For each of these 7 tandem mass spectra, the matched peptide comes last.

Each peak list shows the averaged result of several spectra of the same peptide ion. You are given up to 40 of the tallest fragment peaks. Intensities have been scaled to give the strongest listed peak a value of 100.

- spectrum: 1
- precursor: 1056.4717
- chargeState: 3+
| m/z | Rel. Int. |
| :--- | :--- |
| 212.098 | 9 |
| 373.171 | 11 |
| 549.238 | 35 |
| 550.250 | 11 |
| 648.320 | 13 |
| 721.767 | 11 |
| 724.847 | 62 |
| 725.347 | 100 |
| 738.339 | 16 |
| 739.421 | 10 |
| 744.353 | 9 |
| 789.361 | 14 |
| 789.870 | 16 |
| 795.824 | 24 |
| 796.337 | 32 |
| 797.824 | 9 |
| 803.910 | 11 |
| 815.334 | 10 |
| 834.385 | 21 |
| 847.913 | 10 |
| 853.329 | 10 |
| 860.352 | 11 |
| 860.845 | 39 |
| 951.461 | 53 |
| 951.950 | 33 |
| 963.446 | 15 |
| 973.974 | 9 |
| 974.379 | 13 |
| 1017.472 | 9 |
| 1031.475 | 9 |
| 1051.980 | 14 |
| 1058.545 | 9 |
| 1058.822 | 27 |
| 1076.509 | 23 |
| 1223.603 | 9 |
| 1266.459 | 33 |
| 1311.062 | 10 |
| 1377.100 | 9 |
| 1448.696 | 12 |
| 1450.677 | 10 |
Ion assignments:
* 549.238 = y_5
* 648.320 = y_6 +V
* 834.385 = y_7 +W
* 963.446 = y_8 +E
* 1076.509 = y_9 +L
* 1223.603 = y_10 +F
* 1448.696 = y_12 +PQ
* 724.847 = y_12++
* 789.361 = y_13++ +E
* 951.461 = y_16++ +PNI
* 1266.459 = b_11
* 550.250 = y_5 M+1
* 725.347 = y_12++ M+1
* 789.870 = y_13++ M+1
* 951.950 = y_16++ M+1
ID: LMC(+57.02)LEC(+57.02)DGTGEPNIEPQFLEWVGEDTK
Match confidence: 90%

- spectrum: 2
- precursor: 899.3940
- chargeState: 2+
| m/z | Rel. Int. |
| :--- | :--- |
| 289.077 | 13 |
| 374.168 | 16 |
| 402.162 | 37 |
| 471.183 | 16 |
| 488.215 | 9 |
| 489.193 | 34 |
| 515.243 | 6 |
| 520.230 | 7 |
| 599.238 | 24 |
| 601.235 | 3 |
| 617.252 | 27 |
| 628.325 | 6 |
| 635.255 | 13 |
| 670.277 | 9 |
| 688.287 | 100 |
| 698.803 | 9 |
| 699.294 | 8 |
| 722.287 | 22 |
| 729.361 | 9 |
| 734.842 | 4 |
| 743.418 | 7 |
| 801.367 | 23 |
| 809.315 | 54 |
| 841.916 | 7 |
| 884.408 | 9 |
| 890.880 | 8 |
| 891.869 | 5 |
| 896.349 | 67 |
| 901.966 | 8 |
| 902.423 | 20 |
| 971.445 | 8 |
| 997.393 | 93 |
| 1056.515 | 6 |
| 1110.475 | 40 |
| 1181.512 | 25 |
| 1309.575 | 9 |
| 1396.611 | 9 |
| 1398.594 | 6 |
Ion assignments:
* 520.230 = y_4
* 635.255 = y_5 +D
* 722.287 = y_6 +S
* 809.315 = y_7 +S
* 896.349 = y_8 +S
* 997.393 = y_9 +T
* 1110.475 = y_10 +L
* 1181.512 = y_11 +A
* 1309.575 = y_12 +Q
* 1396.611 = y_13 +S
* 698.803 = y_13++
* 289.077 = b_2 +(+42.01)-MD
* 402.162 = b_3 +L
* 489.193 = b_4 +S
* 617.252 = b_5 +Q
* 688.287 = b_6 +A
* 801.367 = b_7 +L
* 902.423 = b_8 +T
* 471.183 = b_4-H2O
* 599.238 = b_5-H2O
* 670.277 = b_6-H2O
* 884.408 = b_8-H2O
* 971.445 = b_9-H2O
* 374.168 = a_3
* 699.294 = y_13++ M+1
ID: (+42.01)-MDLSQALTSSSDDETR
Match confidence: 99%

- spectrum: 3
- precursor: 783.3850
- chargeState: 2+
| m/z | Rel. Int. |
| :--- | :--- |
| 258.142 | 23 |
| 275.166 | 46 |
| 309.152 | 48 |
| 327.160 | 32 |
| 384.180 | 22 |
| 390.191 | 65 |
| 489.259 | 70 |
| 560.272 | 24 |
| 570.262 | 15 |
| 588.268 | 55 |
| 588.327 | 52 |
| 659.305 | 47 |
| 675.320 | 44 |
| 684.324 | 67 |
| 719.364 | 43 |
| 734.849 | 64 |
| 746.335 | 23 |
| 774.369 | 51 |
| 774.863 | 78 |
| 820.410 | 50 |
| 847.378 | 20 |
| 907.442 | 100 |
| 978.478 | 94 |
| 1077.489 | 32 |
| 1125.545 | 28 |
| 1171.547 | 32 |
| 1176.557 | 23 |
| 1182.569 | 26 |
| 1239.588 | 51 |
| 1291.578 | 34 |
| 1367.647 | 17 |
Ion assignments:
* 275.166 = y_2 +QK
* 390.191 = y_3 +D
* 489.259 = y_4 +V
* 588.327 = y_5 +V
* 719.364 = y_6 +M
* 820.410 = y_7 +T
* 907.442 = y_8 +S
* 978.478 = y_9 +A
* 1125.545 = y_10 +F
* 1182.569 = y_11 +G
* 1239.588 = y_12 +G
* 1367.647 = y_13 +Q
* 684.324 = y_13++
* 734.849 = y_14++ +T
* 327.160 = b_3 +PTQ
* 384.180 = b_4 +G
* 588.268 = b_6 +GF
* 659.305 = b_7 +A
* 746.335 = b_8 +S
* 847.378 = b_9 +T
* 1077.489 = b_11 +MV
* 1176.557 = b_12 +V
* 1291.578 = b_13 +D
* 258.142 = y_2-NH3
* 675.320 = y_13-H2O++
* 309.152 = b_3-H2O
* 570.262 = b_6-H2O
* 560.272 = a_6
* 774.369 = prec-H2O++
* 774.863 = prec-NH3++
ID: PTQGGFASTMVVDQK
Match confidence: 99%

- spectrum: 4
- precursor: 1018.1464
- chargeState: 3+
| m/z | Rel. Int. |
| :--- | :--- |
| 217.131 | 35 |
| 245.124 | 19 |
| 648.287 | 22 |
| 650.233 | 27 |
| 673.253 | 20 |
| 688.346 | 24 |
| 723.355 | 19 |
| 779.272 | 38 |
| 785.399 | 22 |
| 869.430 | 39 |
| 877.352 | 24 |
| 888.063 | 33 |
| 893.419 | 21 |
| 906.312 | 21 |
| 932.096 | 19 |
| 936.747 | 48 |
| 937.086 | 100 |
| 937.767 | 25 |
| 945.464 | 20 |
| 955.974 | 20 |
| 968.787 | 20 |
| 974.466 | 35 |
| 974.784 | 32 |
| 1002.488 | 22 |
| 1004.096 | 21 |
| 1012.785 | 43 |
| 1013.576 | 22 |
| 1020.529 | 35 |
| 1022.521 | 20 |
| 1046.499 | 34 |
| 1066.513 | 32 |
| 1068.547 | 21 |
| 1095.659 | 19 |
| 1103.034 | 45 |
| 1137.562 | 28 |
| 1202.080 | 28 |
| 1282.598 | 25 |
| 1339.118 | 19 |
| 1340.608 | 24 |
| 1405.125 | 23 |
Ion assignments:
* 688.346 = y_6
* 945.464 = y_16++
* 1066.513 = y_18++ +EL
* 1137.562 = y_20++ +AA
* 1202.080 = y_21++ +E
* 1339.118 = y_23++ +NC(+57.02)
* 936.747 = y_24+++ +M
* 974.466 = y_25+++ +L
* 245.124 = b_2 +ML
* 650.233 = b_5 +MNC(+57.02)
* 779.272 = b_6 +E
* 1405.125 = b_24++
* 217.131 = a_2
* 937.086 = y_24+++ M+1
* 974.784 = y_25+++ M+1
ID: MLMNC(+57.02)EAAELLQEIHEHMAILSEDPK
Match confidence: 90%

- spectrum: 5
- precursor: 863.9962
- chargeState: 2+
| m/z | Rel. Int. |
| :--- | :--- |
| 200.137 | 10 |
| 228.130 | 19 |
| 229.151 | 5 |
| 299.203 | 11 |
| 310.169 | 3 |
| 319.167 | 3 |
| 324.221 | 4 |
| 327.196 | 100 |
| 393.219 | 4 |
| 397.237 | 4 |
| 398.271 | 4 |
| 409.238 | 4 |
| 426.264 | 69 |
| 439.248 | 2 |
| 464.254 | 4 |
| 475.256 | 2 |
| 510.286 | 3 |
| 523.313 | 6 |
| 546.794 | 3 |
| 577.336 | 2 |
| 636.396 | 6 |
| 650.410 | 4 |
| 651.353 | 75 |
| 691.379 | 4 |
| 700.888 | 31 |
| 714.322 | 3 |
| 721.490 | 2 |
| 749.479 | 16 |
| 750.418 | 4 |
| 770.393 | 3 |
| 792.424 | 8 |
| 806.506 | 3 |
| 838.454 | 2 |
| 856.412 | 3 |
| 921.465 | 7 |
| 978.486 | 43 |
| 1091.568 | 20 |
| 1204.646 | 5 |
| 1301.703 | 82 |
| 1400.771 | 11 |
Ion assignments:
* 393.219 = y_3 +AFR
* 464.254 = y_4 +A
* 577.336 = y_5 +L
* 691.379 = y_6 +N
* 792.424 = y_7 +T
* 921.465 = y_8 +E
* 978.486 = y_9 +G
* 1091.568 = y_10 +I
* 1204.646 = y_11 +I
* 1301.703 = y_12 +P
* 651.353 = y_12++
* 1400.771 = y_13 +V
* 700.888 = y_13++
* 750.418 = y_14++ +V
* 228.130 = b_2 +NL
* 327.196 = b_3 +V
* 426.264 = b_4 +V
* 523.313 = b_5 +P
* 636.396 = b_6 +I
* 749.479 = b_7 +I
* 806.506 = b_8 +G
* 310.169 = b_3-NH3
* 409.238 = b_4-NH3
* 200.137 = a_2
* 299.203 = a_3
* 398.271 = a_4
* 721.490 = a_7
* 324.221 = internal PII
* 510.286 = internal PIIGE
ID: NLVVPIIGETNLAAFR
Match confidence: 99%

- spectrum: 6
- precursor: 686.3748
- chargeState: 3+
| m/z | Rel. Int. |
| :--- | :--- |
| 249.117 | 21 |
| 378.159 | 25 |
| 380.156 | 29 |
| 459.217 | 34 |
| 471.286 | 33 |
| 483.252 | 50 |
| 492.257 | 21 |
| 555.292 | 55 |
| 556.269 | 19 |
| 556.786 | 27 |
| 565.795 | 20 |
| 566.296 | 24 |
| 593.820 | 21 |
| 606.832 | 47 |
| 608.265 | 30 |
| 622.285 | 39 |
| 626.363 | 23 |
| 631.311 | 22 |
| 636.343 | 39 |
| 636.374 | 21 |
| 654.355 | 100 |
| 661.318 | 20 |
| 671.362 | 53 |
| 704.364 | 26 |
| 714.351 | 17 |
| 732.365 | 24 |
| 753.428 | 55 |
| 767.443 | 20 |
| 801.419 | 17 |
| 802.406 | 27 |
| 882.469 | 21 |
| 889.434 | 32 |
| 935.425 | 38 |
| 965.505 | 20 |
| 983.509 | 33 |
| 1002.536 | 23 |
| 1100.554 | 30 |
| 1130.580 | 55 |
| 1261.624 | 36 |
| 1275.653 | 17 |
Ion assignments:
* 471.286 = y_5
* 671.362 = y_7 +AE
* 802.406 = y_8 +M
* 889.434 = y_9 +S
* 1002.536 = y_10 +L
* 606.832 = y_12++ +PL
* 661.318 = b_6
* 732.365 = b_7 +A
* 654.355 = y_7-NH3
* 714.351 = b_7-H2O
* 704.364 = a_7
ID: NTFANLAIPLLSMAEPVGAK
Match confidence: 90%

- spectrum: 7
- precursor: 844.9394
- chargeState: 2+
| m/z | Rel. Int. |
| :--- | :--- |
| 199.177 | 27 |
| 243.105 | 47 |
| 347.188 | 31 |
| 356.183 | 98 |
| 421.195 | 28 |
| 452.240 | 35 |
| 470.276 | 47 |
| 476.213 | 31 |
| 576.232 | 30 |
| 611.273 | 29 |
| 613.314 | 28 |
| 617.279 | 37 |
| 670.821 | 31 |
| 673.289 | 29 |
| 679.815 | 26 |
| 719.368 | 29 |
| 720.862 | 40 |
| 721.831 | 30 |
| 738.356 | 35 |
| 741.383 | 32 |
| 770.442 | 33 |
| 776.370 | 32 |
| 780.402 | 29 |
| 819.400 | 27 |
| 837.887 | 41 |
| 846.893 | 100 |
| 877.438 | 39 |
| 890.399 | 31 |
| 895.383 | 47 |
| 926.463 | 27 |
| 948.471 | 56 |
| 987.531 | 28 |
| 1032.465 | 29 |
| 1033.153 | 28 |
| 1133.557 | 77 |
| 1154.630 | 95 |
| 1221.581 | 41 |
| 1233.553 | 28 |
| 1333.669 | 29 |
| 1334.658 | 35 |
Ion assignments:
* 877.438 = y_8
* 948.471 = y_9 +A
* 1133.557 = y_11 +GQ
* 1333.669 = y_13 +LS
* 243.105 = b_2 +NQ
* 356.183 = b_3 +I
* 613.314 = b_6 +LSG
* 741.383 = b_7 +Q
* 926.463 = b_9 +AN
* 452.240 = b_4-NH3
* 1334.658 = y_13 M+1
ID: NQILSGQANFADLAAR
Match confidence: 90%

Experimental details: organism=Zea mays. Peptide fragmentation: CID.